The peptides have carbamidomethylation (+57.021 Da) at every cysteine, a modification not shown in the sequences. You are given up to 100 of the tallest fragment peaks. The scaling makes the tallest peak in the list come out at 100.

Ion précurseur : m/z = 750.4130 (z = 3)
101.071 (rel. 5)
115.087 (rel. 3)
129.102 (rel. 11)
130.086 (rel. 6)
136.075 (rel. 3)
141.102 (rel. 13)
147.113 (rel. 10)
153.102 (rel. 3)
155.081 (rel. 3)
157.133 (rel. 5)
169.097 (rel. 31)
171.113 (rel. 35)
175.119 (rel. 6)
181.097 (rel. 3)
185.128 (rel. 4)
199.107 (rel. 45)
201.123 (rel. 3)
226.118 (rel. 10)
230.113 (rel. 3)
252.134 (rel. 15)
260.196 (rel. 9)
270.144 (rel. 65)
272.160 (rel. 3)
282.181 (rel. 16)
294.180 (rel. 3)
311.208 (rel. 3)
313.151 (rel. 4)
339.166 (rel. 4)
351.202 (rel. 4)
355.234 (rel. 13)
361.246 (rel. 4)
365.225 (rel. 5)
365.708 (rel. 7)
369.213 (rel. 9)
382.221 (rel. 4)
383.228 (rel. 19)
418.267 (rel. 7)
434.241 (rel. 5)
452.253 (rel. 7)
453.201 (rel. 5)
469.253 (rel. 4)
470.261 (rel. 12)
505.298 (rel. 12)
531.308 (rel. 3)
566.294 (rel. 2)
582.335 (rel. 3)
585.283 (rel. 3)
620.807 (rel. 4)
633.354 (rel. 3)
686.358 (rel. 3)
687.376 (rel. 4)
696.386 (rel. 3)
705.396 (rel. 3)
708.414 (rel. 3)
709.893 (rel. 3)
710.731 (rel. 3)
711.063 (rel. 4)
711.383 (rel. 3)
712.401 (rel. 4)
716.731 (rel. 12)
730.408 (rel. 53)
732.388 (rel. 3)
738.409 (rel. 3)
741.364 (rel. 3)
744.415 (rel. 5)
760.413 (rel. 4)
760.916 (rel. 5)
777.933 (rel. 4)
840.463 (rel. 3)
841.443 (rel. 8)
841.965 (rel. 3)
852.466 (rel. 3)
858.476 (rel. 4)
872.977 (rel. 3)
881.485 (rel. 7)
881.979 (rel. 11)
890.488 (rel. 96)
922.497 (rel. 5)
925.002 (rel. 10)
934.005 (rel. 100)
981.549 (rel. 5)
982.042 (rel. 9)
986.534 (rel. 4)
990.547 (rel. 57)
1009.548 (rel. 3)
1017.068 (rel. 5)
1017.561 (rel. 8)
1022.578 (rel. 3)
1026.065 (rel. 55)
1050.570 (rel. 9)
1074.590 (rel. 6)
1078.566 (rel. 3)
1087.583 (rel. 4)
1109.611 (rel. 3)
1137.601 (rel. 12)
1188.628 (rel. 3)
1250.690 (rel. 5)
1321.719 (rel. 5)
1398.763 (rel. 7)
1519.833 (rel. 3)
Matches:
1) TPALSPQRPLTTQQPQSGTLK [99%]
Molecular formula: C97H165N29O32
Calculated monoisotopic mass: 2248.2175 Da
Precursor mass error: -0.2 ppm
Intensity explained: 87%
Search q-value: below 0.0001
Protein match: Synapsin-2 (Syn2, Q64332)
Organism: Mus musculus
Observed mass: 2248.217 Da
What each peak is:
| m/z | ion |
|---|---|
| 147.11 | y1 |
| 260.20 | y2 |
| 361.25 | y3 |
| 418.27 | y4 |
| 505.30 | y5 |
| 633.35 | y6 |
| 730.41 | y7 |
| 365.71 | y7++ |
| 858.48 | y8 |
| 986.53 | y9 |
| 1087.58 | y10 |
| 1188.63 | y11 |
| 1398.76 | y13 |
| 777.93 | y14++ |
| 841.97 | y15++ |
| 890.49 | y16++ |
| 934.01 | y17++ |
| 990.55 | y18++ |
| 1026.07 | y19++ |
| 1074.59 | y20++ |
| 716.73 | y20+++ |
| 199.11 | b2 |
| 270.14 | b3 |
| 383.23 | b4 |
| 470.26 | b5 |
| 531.31 | b10++ |
| 696.39 | b13++ |
| 1519.83 | b14 |
| 760.41 | b14++ |
| 872.98 | b16++ |
| 129.10 | y1-H2O |
| 130.09 | y1-NH3 |
| 201.12 | y4-NH3++ |
| 712.40 | y7-H2O |
| 840.46 | y8-H2O |
| 841.44 | y8-NH3 |
| 881.49 | y16-H2O++ |
| 881.98 | y16-NH3++ |
| 925.00 | y17-H2O++ |
| 981.55 | y18-H2O++ |
| 982.04 | y18-NH3++ |
| 1017.07 | y19-H2O++ |
| 1017.56 | y19-NH3++ |
| 181.10 | b2-H2O |
| 252.13 | b3-H2O |
| 452.25 | b5-H2O |
| 687.38 | b13-H2O++ |
| 171.11 | a2 |
| 355.23 | a4 |
| 744.42 | precursor-H2O+++ |
| 141.10 | int. PA-CO |
| 157.13 | int. AL-CO |
| 169.10 | int. PA |
| 185.13 | int. AL |
| 226.12 | int. PQ |
| 230.11 | int. TQ |
| 272.16 | int. ALS |
| 282.18 | int. PAL |
| 313.15 | int. SPQ |
| 369.21 | int. PALS |
| 382.22 | int. PQR |
| 469.25 | int. SPQR |
| 101.07 | imm Q |
| 760.92 | b14++ 13C |

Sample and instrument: Species sampled: Mus musculus. The sample: genotype: wild type; material: forebrain; extract: integral membrane fraction (carbonate-extracted); time: adult. Digestion: trypsin.